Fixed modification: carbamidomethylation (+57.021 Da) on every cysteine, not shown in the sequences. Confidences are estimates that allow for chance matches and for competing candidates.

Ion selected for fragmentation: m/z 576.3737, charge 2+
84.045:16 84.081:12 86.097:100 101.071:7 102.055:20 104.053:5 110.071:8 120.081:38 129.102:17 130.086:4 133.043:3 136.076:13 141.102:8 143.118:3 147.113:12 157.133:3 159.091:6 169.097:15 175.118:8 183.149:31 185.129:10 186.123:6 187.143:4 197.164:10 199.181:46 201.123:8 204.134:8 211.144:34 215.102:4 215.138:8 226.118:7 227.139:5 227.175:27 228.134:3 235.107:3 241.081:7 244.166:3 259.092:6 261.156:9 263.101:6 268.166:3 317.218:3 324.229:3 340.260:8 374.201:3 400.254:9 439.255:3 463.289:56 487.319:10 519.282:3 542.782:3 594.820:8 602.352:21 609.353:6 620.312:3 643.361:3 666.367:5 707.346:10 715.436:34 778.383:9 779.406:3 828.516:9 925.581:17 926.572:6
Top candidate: LIPLIN(deam)GILGK, near certain
PTMs: deamidation on N6
Chemical formula: C55H98N12O14
Matched intensity: 56%
Backbone bonds with an ion: 8 of 10
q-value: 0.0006
Species: Psylliodes chrysocephalus
Measured neutral mass: 1150.733 Da
Order taken from the database: G7-I8
Peak annotations: 84.081 imm(K-NH3) | 86.097 imm(L/I) | 129.102 y1-H2O | 130.086 y1-NH3 | 147.113 y1 | 183.149 int IP-CO | 186.123 y2-H2O | 199.181 a2 | 204.134 y2 | 211.144 int IP | 227.175 b2 | 244.166 y5 2+ | 317.218 y3 | 324.229 b3 | 439.255 int PLIN(deam) | 463.289 y9 2+ | 487.319 y5 | 602.352 y6 | 715.436 y7 | 828.516 y8

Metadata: Organism(s): Psylliodes chrysocephalus. Sample details: material: whole body, adult females (pool of 4). The sample was digested using trypsin. MS/MS on Q Exactive, fragmentation by HCD.